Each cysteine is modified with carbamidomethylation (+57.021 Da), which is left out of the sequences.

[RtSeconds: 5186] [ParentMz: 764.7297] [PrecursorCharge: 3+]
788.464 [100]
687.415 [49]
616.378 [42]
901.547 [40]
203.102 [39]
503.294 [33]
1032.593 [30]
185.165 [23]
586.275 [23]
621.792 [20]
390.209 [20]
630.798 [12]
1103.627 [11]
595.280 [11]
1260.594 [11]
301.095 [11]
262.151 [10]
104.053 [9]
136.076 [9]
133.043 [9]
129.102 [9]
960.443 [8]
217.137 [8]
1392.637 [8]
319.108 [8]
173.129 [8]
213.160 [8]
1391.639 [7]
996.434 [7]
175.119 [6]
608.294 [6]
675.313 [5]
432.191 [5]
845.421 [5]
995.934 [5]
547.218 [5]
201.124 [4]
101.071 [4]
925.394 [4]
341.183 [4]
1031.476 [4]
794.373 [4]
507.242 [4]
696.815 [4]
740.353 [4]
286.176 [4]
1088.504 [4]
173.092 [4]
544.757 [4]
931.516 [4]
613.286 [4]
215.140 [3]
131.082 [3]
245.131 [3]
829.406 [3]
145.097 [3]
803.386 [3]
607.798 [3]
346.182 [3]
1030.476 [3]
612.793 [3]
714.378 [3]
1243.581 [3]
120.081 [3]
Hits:
* ASCLDKLGDQTAMITAILQSR (99%)
Modifications: only the fixed ones
Bonds covered: 17 of 20
Measured neutral mass: 2291.167 Da
Assignments: [(788.464, "y7"), (687.415, "y6"), (616.378, "y5"), (901.547, "y8"), (503.294, "y4"), (1032.593, "y9"), (586.275, "b11-H2O^2"), (621.792, "b12-H2O^2"), (390.209, "y3"), (630.798, "b12^2"), (1103.627, "y10"), (595.280, "b11^2"), (1260.594, "b12"), (301.095, "b3-H2O"), (262.151, "y2"), (104.053, "Imm-M"), (133.043, "Imm-C(cam)"), (960.443, "b9"), (217.137, "int MI-CO"), (1392.637, "b13 M+1"), (319.108, "b3"), (1391.639, "b13"), (175.119, "y1"), (675.313, "b6"), (432.191, "b4"), (845.421, "b8"), (547.218, "b5"), (101.071, "Imm-Q"), (794.373, "b15-H2O^2"), (286.176, "int ITA"), (1088.504, "b10"), (173.092, "int TA"), (544.757, "b10^2"), (215.140, "int IT"), (131.082, "a2"), (245.131, "int MI"), (145.097, "int TA-CO"), (803.386, "b15^2"), (346.182, "int MIT")]

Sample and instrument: Origin (species): Homo sapiens. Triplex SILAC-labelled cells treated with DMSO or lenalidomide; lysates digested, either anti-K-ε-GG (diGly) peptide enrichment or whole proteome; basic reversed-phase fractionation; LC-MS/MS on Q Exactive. Recorded for this sample: extract: whole proteome; method: triplex SILAC (light/medium/heavy), basic reversed-phase fractionation, Q Exactive; silac mix: light DMSO, medium lenalidomide 1 uM, heavy lenalidomide 10 uM; fraction: 03. Proteins were cut into peptides with trypsin. Which fragmentation method? HCD.